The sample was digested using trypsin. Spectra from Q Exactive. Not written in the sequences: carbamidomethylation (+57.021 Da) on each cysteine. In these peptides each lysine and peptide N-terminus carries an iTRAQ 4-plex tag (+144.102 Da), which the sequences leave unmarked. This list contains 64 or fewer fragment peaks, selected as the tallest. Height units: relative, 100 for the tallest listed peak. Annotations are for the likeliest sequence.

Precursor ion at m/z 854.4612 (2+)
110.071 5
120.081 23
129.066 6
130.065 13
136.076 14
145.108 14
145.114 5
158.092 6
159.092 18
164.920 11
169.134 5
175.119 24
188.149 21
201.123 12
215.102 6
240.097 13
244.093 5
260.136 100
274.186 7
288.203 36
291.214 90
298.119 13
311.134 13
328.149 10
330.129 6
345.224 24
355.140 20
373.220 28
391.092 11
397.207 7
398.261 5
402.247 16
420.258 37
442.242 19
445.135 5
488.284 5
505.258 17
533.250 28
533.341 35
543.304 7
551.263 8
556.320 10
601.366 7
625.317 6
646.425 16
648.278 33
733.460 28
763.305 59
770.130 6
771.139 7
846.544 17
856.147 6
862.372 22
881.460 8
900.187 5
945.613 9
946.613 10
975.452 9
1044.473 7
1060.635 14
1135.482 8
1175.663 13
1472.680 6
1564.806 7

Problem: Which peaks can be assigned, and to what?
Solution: 291.214: y1+ | 420.258: y2+ | 533.341: y3+ | 646.425: y4+ | 733.460: y5+ | 846.544: y6+ | 945.613: y7+ | 1060.635: y8+ | 1175.663: y9+ | 260.136: b1+ | 373.220: b2+ | 533.250: b3+ | 648.278: b4+ | 763.305: b5+ | 862.372: b6+ | 975.452: b7+ | 274.186: y1-NH3+ | 402.247: y2-H2O+ | 1044.473: b8-H2O+ | 345.224: a2+ | 505.258: a3+ | 201.123: int. LS | 215.102: int. DV | 330.129: int. N[Deamidated]DV | 391.092: int. CN[Deamidated]D | 145.108: tag ion | 946.613: y7+ isotope

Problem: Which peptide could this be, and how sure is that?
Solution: DICN[Deamidated]DVLSLLEK, 99%